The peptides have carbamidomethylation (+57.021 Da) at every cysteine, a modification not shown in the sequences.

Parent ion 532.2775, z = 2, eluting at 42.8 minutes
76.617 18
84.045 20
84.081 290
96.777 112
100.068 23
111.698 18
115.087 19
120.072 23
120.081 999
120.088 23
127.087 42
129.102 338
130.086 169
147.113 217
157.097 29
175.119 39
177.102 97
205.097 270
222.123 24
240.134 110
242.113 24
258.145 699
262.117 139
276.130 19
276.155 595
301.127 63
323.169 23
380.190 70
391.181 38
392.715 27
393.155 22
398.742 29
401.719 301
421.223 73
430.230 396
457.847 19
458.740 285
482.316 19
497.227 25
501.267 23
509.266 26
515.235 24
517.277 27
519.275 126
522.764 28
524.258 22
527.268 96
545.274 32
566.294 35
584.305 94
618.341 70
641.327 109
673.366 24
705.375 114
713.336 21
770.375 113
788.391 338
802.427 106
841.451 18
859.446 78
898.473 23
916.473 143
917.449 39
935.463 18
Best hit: FGGPSVKDEK
Probability correct: 90%
Modifications: none
Calculated mass: 1062.5346 Da
Mass error: +5.5 ppm
Backbone bonds with an ion: 9 of 9
From protein: Histidine-binding periplasmic protein (hisJ, P0AEU2)
Residues: 202-211
Organism: Escherichia coli
Observed mass: 1062.540 Da
Fragment matches: E-H2O immonium 84.045 | K-NH3 immonium 84.081 | F immonium 120.081 | y1-H2O 129.102 | y1-NH3 130.086 | y1 147.113 | a2 177.102 | b2 205.097 | GPS internal 242.113 | y2-H2O 258.145 | b3 262.117 | y2 276.155 | y3 391.181 | y7-H2O 2+ 392.715 | y7 2+ 401.719 | y8-H2O 2+ 421.223 | y8 2+ 430.230 | y9 2+ 458.740 | y4-H2O 501.267 | a6 517.277 | y4 519.275 | b6 545.274 | y5 618.341 | b7 673.366 | y6 705.375 | b8-H2O 770.375 | b8 788.391 | y7 802.427 | y8 859.446 | y9 916.473

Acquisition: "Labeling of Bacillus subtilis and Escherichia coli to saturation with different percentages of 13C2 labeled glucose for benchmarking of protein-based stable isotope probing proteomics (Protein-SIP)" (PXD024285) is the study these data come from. The study covers Escherichia coli and Bacillus subtilis subsp. subtilis 6051-HGW. Sample details: strain: K12; material: cells; medium: M9 minimal medium with glucose; treatment: glucose-2-13C labeling; dose: 0% 13C2 glucose (natural abundance). Digestion was done with trypsin. Fragment spectra were generated by HCD and measured on Q Exactive Plus.